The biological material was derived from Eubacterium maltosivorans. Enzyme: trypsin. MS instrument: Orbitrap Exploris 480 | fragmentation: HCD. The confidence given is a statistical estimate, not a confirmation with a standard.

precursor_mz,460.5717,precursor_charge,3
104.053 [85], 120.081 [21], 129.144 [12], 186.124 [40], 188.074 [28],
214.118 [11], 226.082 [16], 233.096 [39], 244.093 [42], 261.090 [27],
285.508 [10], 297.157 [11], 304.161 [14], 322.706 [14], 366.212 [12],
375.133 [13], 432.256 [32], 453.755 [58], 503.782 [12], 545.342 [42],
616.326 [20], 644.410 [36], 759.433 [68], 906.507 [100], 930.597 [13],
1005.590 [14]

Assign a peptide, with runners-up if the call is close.
MENVFDVLKER, 99%

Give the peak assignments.
immonium M: 104.053
immonium F: 120.081
int. NV-CO: 186.124
int. NV: 214.118
int. EN-H2O: 226.082
a(2): 233.096
int. EN: 244.093
b(2): 261.090
y(2): 304.161
y(5)++: 322.706
b(3): 375.133
y(3): 432.256
y(7)++: 453.755
y(4): 545.342
y(10)-NH3++: 616.326
y(5): 644.410
y(6): 759.433
y(7): 906.507

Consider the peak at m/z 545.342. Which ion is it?
m/z 545.342 is assigned as y(4), that is, the last 4 residues (LKER), charge 1+.

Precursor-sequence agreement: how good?
By calculation the m/z is 460.5711, which means an error of +1.3 ppm.

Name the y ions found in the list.
y2, y3, y4, y5, y6 and y7.

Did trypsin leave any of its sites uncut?
Yes: after K9 (1 in all).